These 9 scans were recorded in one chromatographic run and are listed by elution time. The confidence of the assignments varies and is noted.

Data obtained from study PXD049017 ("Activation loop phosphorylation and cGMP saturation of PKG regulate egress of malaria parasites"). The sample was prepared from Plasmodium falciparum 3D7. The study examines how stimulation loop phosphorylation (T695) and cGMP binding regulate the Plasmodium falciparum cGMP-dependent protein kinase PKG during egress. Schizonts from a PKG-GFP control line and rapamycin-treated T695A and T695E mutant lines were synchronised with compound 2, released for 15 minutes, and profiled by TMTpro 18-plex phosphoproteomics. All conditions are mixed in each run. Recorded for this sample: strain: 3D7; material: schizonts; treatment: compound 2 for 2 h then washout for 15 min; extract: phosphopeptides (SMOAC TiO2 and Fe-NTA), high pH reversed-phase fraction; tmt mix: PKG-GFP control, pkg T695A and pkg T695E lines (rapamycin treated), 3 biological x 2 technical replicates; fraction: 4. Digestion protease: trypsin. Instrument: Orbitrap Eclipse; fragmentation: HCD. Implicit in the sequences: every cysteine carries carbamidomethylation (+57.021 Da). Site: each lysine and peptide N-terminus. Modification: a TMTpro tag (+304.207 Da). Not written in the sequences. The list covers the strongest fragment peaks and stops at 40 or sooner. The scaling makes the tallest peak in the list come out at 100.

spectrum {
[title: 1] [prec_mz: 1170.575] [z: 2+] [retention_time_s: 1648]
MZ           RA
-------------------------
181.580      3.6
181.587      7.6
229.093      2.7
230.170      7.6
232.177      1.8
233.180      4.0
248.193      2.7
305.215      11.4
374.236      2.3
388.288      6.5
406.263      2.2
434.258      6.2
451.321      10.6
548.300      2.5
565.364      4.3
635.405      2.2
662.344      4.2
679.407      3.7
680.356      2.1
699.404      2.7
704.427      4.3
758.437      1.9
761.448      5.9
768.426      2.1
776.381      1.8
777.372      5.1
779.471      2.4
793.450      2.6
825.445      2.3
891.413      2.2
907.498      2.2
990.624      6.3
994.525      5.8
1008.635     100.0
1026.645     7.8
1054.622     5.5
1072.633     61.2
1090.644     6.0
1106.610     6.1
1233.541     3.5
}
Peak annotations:
- 305.22: intact tag
- 406.26: a1
- 434.26: b1
- 451.32: y1
- 548.30: b2
- 565.36: y2
- 662.34: b3
- 679.41: y3
- 777.37: b4
- 793.45: y4
- 891.41: b5
- 907.50: y5
- 994.53: y6
- 1233.54: b8
Candidates:
1) ENNN[Deamidated]NNNNISNNNNK, favoured, 75%
2) ENNNN[Deamidated]NNNISNNNNK, outside chance, 20%
Too few site-determining ions to place the modification firmly.
Taxon: Plasmodium falciparum

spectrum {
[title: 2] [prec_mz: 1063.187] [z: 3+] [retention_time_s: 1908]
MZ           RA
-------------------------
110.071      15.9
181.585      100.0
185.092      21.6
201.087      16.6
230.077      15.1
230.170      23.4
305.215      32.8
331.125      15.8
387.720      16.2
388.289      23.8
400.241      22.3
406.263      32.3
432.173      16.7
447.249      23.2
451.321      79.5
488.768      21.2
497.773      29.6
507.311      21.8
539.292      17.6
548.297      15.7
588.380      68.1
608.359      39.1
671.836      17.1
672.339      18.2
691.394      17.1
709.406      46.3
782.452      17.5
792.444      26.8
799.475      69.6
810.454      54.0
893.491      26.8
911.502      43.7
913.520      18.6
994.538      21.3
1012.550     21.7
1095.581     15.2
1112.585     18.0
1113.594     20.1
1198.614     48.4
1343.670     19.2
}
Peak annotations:
- 110.07: immonium H
- 201.09: internal AE
- 230.08: internal ND
- 305.22: intact tag
- 331.13: internal TND
- 400.24: y4²⁺
- 406.26: b1
- 432.17: internal TTND
- 451.32: y1
- 507.31: b2
- 588.38: y2
- 608.36: b3
- 691.39: b4-H2O
- 709.41: b4
- 782.45: y4-NH3
- 792.44: b5-H2O
- 799.48: y4
- 810.45: b5
- 893.49: b6-H2O
- 911.50: b6
- 913.52: y5
- 994.54: b7-H2O
- 1012.55: b7
- 1095.58: b8-H2O
- 1113.59: b8
- 1198.61: y8
Candidates:
1) TTTTTTTTNDAEASTSTS[Dehydrated]SENPNHK, outside chance, 35%
2) TTTTTTTTNDAEASTSTSS[Dehydrated]ENPNHK, outside chance, 35%
3) TTTTTTTTNDAEASTSTSSE[Dehydrated]NPNHK, outside chance, 10%
Too few site-determining ions to place the modification firmly.

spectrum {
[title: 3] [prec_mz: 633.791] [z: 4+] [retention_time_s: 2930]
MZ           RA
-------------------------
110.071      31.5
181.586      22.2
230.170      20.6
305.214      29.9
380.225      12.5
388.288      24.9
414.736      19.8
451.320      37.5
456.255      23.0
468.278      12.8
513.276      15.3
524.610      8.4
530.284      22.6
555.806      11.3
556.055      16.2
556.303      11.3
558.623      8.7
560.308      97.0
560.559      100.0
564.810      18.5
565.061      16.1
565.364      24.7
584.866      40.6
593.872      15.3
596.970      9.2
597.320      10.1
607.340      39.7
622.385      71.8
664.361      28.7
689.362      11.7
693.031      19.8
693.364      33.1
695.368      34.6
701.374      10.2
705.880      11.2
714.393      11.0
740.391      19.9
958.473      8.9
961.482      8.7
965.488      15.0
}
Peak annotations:
- 110.07: immonium H
- 305.21: intact tag
- 380.23: y4²⁺
- 414.74: y5-H3PO4²⁺
- 451.32: y1
- 468.28: b1
- 565.36: y2
- 597.32: b2
- 607.34: b5-H3PO4²⁺
- 622.39: y3
- 664.36: b6-H3PO4²⁺
Candidates:
1) YEKS[Phospho]DNT[Phospho]S[Phospho]HGNK, secure, 98%
Share of listed intensity explained: 32%
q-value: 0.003
Taxon: Plasmodium falciparum

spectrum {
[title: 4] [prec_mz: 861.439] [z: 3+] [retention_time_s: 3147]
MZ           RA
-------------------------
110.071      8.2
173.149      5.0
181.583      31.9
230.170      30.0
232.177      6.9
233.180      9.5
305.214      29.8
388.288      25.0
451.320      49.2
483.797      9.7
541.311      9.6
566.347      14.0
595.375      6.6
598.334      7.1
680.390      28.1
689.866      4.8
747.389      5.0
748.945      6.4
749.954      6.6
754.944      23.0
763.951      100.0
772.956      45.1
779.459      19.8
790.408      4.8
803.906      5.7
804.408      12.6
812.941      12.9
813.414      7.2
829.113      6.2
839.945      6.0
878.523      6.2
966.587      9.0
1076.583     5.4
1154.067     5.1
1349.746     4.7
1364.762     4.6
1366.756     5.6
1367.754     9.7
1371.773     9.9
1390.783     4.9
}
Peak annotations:
- 305.21: intact tag
- 451.32: y1
- 483.80: b3²⁺
- 541.31: b4²⁺
- 566.35: y2
- 598.33: b5²⁺
- 680.39: y3
- 689.87: b7-H3PO4²⁺
- 779.46: y4
- 803.91: b9-H3PO4²⁺
- 878.52: y5
- 966.59: b3
Candidates:
1) KNDN[Deamidated]NNS[Phospho]NNVVNDK, favoured, 75%
2) KNDNN[Deamidated]NS[Phospho]NNVVNDK, outside chance, 5%

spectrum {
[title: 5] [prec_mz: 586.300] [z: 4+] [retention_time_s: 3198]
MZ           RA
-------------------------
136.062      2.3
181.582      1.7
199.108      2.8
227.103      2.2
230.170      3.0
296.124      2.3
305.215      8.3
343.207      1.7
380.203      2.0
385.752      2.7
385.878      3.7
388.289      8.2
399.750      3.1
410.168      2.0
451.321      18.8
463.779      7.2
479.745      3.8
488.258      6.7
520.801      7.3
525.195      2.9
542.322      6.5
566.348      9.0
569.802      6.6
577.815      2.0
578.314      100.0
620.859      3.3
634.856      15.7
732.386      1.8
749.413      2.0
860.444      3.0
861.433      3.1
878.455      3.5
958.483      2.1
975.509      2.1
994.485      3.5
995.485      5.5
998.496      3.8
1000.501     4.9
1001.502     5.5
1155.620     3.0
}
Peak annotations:
- 199.11: internal PE-CO
- 227.10: internal PE
- 305.22: intact tag
- 343.21: b3²⁺
- 385.88: b7³⁺
- 399.75: b4²⁺
- 451.32: y1
- 463.78: b5²⁺
- 488.26: y6-H3PO4²⁺
- 520.80: b6²⁺
- 566.35: y2
- 569.80: b7-NH3²⁺
- 578.31: b7²⁺
- 634.86: b8²⁺
- 749.41: y4-H3PO4
- 878.46: y5-H3PO4
- 975.51: y6-H3PO4
- 1155.62: b7
Candidates:
1) RHSLQNDLPES[Phospho]NDK isolated at M+1, secure, 99%
Share of listed intensity explained: 73%
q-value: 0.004
Taxon: Plasmodium falciparum

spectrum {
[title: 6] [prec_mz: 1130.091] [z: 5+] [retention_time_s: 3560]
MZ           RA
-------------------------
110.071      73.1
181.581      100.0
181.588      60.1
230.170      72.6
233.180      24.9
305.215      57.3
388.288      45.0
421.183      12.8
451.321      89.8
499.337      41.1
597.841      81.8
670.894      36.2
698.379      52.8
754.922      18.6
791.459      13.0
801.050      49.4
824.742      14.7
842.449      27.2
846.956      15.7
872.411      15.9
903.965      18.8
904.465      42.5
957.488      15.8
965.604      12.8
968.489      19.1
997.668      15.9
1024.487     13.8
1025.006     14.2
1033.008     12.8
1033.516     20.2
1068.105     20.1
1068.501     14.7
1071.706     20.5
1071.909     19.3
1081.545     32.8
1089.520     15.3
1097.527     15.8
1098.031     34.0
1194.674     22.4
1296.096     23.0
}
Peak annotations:
- 110.07: immonium H
- 305.22: intact tag
- 451.32: y1
- 499.34: y3²⁺
- 597.84: b5²⁺
- 670.89: y6²⁺
- 698.38: b7²⁺
- 754.92: b8²⁺
- 842.45: y9²⁺
- 903.97: b11-H3PO4²⁺
- 965.60: b3
- 968.49: b12-H3PO4²⁺
- 997.67: y3
- 1033.01: b13-H3PO4²⁺
- 1033.52: b13-H3PO4²⁺ iso1
- 1097.53: b14-H3PO4²⁺
- 1098.03: b14-H3PO4²⁺ iso1
- 1194.67: b5
Candidates:
1) KNNNDSNLS[Phospho]NDEEEHS[Phospho]VDDEGS[Phospho]INNDNDNNDNNDNKK, probable, 85%
Share of listed intensity explained: 50%
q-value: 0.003
Taxon: Plasmodium falciparum

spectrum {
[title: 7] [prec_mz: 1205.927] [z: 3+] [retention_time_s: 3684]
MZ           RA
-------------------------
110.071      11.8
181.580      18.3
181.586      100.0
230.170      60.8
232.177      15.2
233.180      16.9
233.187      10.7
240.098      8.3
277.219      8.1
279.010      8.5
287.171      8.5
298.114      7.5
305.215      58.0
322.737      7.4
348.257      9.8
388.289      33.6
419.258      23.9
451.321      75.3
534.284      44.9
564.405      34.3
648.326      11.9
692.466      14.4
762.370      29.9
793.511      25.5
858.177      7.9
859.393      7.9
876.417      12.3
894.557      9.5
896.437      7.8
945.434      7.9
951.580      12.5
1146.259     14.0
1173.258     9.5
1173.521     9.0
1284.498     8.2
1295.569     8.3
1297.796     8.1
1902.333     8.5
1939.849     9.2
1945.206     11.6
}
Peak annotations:
- 305.22: intact tag
- 419.26: b1
- 451.32: y1
- 534.28: b2
- 564.41: y2
- 648.33: b3
- 692.47: y3
- 762.37: b4
- 793.51: y4
- 859.39: b5-NH3
- 876.42: b5
- 894.56: y5
- 945.43: b6-H3PO4
- 951.58: y6
- 1173.52: b8-H3PO4
Candidates:
1) NDNNNS[Phospho]NNVVNDKM[Oxidation]EEQGTTQLK isolated at M+1, probable, 95%
Share of listed intensity explained: 47%
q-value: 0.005
Taxon: Plasmodium falciparum

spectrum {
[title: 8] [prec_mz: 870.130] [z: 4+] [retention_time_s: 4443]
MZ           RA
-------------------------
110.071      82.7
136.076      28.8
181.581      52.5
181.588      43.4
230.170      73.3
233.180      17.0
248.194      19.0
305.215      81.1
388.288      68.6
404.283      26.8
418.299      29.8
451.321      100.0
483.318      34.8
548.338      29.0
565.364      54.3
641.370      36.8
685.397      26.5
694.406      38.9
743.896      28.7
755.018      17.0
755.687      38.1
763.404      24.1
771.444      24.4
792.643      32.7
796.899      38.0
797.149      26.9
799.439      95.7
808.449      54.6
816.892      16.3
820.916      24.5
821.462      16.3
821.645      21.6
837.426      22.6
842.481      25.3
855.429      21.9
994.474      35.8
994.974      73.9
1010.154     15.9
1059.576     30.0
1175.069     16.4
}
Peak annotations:
- 110.07: immonium H
- 136.08: immonium Y
- 305.22: intact tag
- 418.30: b1
- 451.32: y1
- 483.32: b3²⁺
- 548.34: y2-NH3
- 565.36: y2
- 641.37: b6²⁺
- 694.41: y3
- 763.40: b8²⁺
- 808.45: y4
- 820.92: b9²⁺
- 855.43: b10-H3PO4²⁺
- 994.47: b12-H3PO4²⁺
- 994.97: b12-H3PO4²⁺ iso1
Candidates:
1) IKDSNDEDDS[Phospho]YDHS[Phospho]S[Phospho]INENK, probable, 90%
Share of listed intensity explained: 49%
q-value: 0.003
Taxon: Plasmodium falciparum

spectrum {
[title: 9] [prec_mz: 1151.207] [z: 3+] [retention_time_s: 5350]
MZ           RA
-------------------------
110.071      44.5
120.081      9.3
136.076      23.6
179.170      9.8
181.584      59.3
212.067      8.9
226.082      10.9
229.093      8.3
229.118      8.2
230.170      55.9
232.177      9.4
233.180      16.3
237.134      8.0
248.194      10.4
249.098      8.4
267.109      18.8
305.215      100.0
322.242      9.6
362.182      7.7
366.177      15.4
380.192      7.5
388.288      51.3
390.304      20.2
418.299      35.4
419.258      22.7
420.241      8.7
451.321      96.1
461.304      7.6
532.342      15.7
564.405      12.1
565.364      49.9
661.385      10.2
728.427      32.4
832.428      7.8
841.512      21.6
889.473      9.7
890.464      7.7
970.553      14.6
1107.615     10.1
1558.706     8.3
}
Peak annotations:
- 110.07: immonium H
- 136.08: immonium Y
- 229.09: internal NN
- 229.12: internal DI
- 237.13: internal VH
- 249.10: internal HE-H2O
- 267.11: internal HE
- 305.22: intact tag
- 362.18: internal HEI-H2O
- 366.18: internal EVH
- 380.19: internal HEI
- 390.30: a1
- 418.30: b1
- 451.32: y1
- 532.34: b2
- 565.36: y2
- 661.39: b3
- 728.43: y3
- 841.51: y4
- 889.47: b5
- 970.55: y5
- 1107.62: y6
Candidates:
1) INENNT[Phospho]SDIESDN[Deamidated]GEVEVHEIYNK, uncertain, 60%
2) INENNTS[Phospho]DIESDNGEVEVHEIYNK isolated at M+1, outside chance, 10%
3) INENNT[Phospho]SDIESDNGEVEVHEIYNK isolated at M+1, outside chance, 10%